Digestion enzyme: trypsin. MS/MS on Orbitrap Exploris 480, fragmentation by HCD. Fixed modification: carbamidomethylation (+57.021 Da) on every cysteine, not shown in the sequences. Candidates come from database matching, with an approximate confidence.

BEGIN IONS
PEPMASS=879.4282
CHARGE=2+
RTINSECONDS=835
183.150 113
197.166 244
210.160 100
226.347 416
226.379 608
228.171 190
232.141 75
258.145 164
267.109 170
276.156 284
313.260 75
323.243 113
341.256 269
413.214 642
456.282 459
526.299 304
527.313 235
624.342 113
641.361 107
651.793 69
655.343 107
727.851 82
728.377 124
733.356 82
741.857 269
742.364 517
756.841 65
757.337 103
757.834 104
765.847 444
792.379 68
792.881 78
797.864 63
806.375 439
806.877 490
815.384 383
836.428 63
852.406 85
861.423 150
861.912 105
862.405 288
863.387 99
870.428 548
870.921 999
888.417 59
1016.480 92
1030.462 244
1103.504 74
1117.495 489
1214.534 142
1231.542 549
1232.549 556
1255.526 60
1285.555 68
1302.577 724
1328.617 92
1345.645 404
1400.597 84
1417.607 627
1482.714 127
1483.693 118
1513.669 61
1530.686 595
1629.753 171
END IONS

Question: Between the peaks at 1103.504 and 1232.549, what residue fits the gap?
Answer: Measured gap 129.045 versus residue mass 129.043: a match to glutamate (E).

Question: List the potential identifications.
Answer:
#1 KVLDANSCQSELHEK | near certain

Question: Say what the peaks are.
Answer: {"b2-18": 210.160, "b2": 228.171, "y2-18": 258.145, "int. HE": 267.109, "y2": 276.156, "a3": 313.260, "b3-18": 323.243, "b3": 341.256, "y3": 413.214, "b4": 456.282, "y4": 526.299, "b5": 527.313, "b6-17": 624.342, "b6": 641.361, "y11^2+": 651.793, "y5": 655.343, "b13^2+": 741.857, "y6": 742.364, "y13-18^2+": 756.841, "y13-17^2+": 757.337, "y13-17^2+ isotope": 757.834, "y13^2+": 765.847, "b14-17^2+": 797.864, "b14^2+": 806.375, "y14-17^2+": 806.877, "y14^2+": 815.384, "y7": 870.428, "prec-17^2+": 870.921, "b8": 888.417, "b9": 1016.480, "y8": 1030.462, "b10": 1103.504, "y9": 1117.495, "b11-18": 1214.534, "y10": 1231.542, "b11": 1232.549, "y11-17": 1285.555, "y11": 1302.577, "b12-17": 1328.617, "b12": 1345.645, "y12": 1417.607, "b13": 1482.714, "y13-17": 1513.669, "y13": 1530.686, "y14": 1629.753}

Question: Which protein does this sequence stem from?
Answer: Serine/threonine-protein kinase MARK2 (MARK2, Q7KZI7), residues 716 to 730.

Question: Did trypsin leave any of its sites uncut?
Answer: After K1; 1 in total.

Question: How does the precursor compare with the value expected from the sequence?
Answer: Computed m/z 879.4280, giving +0.3 ppm error.

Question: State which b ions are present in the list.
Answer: b2, b3, b4, b5, b6, b8, b9, b10, b11, b12, b13 and b14.